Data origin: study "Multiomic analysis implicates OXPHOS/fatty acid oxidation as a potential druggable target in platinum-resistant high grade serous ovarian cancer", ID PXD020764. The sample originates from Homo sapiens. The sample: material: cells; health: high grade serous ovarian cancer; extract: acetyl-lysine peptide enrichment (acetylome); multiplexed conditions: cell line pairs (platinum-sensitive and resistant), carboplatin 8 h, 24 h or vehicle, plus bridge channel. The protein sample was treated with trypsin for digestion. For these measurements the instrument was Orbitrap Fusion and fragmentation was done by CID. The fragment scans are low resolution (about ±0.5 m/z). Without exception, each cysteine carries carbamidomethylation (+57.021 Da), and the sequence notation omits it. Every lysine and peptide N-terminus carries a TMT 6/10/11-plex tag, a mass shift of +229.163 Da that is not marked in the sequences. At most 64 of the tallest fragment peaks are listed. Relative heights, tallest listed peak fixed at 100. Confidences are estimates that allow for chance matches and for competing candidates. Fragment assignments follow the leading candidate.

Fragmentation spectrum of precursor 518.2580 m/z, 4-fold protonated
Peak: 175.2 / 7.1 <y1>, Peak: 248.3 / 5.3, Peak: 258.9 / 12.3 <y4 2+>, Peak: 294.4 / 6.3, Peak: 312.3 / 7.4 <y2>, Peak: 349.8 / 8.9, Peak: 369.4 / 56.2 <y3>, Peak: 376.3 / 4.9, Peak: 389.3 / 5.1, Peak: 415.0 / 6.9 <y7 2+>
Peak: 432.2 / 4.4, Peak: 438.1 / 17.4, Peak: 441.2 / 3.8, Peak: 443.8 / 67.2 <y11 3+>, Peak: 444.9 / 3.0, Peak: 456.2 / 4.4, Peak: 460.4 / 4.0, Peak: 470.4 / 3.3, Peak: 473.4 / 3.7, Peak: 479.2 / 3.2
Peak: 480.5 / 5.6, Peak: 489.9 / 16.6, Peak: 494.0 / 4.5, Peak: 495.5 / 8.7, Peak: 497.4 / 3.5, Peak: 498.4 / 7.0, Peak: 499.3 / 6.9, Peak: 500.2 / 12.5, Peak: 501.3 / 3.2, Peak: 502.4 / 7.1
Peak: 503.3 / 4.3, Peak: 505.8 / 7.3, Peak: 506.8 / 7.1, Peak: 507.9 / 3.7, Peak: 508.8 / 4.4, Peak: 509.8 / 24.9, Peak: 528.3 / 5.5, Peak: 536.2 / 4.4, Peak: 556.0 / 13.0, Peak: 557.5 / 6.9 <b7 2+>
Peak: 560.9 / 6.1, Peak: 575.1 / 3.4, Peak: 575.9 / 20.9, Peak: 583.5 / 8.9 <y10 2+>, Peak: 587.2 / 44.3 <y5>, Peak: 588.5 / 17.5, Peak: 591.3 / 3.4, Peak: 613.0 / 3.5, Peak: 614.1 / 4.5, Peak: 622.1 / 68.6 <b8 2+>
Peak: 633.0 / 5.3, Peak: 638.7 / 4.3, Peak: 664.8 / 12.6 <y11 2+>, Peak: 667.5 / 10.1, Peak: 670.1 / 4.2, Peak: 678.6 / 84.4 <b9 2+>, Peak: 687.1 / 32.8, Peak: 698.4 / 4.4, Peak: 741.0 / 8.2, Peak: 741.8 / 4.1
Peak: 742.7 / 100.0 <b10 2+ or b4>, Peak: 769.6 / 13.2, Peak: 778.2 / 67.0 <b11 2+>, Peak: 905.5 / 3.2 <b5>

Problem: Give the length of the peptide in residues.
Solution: Residue count: 15.

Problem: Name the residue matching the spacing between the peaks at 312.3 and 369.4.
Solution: The gap amounts to 57.1; the matching residue is glycine (G) at residue mass 57.0.

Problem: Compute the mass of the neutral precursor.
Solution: With 1.00728 as the proton mass, (m/z − 1.00728) × 4 = 2069.003 Da.

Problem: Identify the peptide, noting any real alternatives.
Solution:
1) PNWDYHAEIQAFGHR [firm, 99%]

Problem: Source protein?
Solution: Large ribosomal subunit protein mL44 (MRPL44, Q9H9J2), residues 64 to 78.

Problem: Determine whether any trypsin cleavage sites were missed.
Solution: It has none.

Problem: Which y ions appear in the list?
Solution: y1, y2, y3, y4, y5, y7, y10 and y11.

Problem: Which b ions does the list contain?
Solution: b5, b7, b8, b9 and b11.